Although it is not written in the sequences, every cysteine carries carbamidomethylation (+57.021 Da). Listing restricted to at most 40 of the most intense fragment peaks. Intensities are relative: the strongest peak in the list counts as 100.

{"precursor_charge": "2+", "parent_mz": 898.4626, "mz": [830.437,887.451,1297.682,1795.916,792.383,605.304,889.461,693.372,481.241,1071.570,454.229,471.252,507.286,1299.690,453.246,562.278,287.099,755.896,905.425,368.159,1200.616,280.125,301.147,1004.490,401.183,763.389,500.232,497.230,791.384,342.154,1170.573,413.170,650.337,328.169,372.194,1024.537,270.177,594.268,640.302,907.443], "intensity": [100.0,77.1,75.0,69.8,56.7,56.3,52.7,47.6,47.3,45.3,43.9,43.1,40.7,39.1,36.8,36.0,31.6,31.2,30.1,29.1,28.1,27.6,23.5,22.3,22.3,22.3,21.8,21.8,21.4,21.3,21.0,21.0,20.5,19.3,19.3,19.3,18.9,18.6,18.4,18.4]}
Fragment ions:
507.29,y4
693.37,y5
830.44,y6
887.45,y7
1071.57,y9
1200.62,y10
1297.68,y11
755.90,y14^2
481.24,b6-H2O
889.46,precursor-H2O^2
1795.92,precursor
605.30,internal-PEAIGH
Putative peptide: GLDGGVPEAIGHWNVFK
Conf.: very high
Modified residues: none | Elemental formula: C83H122N22O23 | Calculated monoisotopic mass: 1794.9053 Da | Mass error: +3.0 ppm | Intensity explained: 47% | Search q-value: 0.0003 | Protein's organism: Mus musculus | Neutral mass: 1794.911 Da | Order not fixed by the main ion series: G1-D3, G4-V6, A9-I10, N14-K17

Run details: Species: Mus musculus. Sample conditions: material: sperm from caudal epididymis; time: 8 weeks old; multiplexed genotypes: Tmem232 knockout and wild type. Digestion enzyme: trypsin. The experiment used timsTOF Pro as its mass spectrometer. Fragments with a clear isotope pattern were recalculated as singly charged ions.